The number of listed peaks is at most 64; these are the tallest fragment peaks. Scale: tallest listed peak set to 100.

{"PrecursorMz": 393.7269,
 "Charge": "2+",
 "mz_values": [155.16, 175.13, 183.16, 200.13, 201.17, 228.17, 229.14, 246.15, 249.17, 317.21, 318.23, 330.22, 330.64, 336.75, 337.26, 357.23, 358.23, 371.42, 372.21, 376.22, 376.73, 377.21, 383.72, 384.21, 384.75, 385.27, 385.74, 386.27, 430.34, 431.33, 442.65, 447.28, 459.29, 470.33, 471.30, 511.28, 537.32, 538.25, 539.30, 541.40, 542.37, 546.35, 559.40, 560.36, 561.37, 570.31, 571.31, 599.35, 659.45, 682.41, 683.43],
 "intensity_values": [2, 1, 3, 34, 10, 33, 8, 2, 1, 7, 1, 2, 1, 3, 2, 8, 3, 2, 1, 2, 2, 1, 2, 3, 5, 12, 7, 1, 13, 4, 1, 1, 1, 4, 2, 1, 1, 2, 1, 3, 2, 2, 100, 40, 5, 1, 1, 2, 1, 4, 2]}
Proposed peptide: NIEIAAR, 99%
Mods: none; Molecular formula: C33H59N11O11; Calculated monoisotopic mass: 785.4396 Da; Backbone bonds with an ion: 4 of 6; Protein match: Probable transcriptional regulatory protein Blon_1155/BLIJ_1182 (Blon_1155, B7GR15); Residues: 31-37; Species: Bifidobacterium longum; Measured neutral mass: 785.439 Da; Order not shown by the fragments: A5-R7
Annotation:
559.40 y5
560.36 y5 isotope
200.13 a2
228.17 b2
430.34 y4
357.23 b3
317.21 y3
384.75 prec-H2O++
470.33 b4
431.33 y4 isotope
336.75 y6++

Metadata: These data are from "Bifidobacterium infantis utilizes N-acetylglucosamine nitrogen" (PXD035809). Species in the dataset: Bifidobacterium longum subsp. infantis and Bifidobacterium longum subsp. infantis ATCC 15697 = JCM 1222 = DSM 20088. Recorded for this sample: strain: ATCC 15697 (UMA 272); material: cells; medium: modified MRS with L-cysteine 0.03% and N-acetylglucosamine 2%; treatment: 15N-labeled N-acetylglucosamine; time: mid-exponential phase. Protein cleavage by trypsin. The mass spectrometer was Orbitrap Fusion. Fragment tolerance: 0.5 m/z.